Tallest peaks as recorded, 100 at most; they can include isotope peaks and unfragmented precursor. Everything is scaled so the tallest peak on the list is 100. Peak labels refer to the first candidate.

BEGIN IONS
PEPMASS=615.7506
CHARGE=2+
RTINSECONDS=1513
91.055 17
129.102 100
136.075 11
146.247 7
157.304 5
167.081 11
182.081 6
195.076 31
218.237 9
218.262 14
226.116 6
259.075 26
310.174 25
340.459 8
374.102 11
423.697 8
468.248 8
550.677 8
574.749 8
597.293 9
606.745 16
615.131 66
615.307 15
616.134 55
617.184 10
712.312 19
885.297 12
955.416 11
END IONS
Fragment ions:
ion	m/z
imm(Y)	136.075
y1	182.081
b2-NH3	259.075
y2	310.174
b3-NH3	374.102
y4	468.248
y5	597.293
p-H2O 2+	606.745
y6	712.312
y8	955.416
Leading candidate: QM[Oxidation]DQDEGTKY
Match probability: 0.99
Close rivals: none found
Modifications: oxidation on M2
Molecular formula: C49H75N13O22S
Theoretical neutral mass: 1229.4870 Da
Error: -0.3 ppm
Explained intensity: 26%
Backbone bonds with an ion: 6 of 9
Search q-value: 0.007
From protein: Conserved oligomeric Golgi complex subunit 3 (COG3, Q96JB2)
Position in protein: 118-127
Species: Homo sapiens

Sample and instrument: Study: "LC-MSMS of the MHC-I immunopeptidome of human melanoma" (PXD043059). organism=Homo sapiens. Experimental condition: extract: MHC class I immunoprecipitated peptides. Enzyme: none (no digestion step). Instrument for these spectra: orbitrap.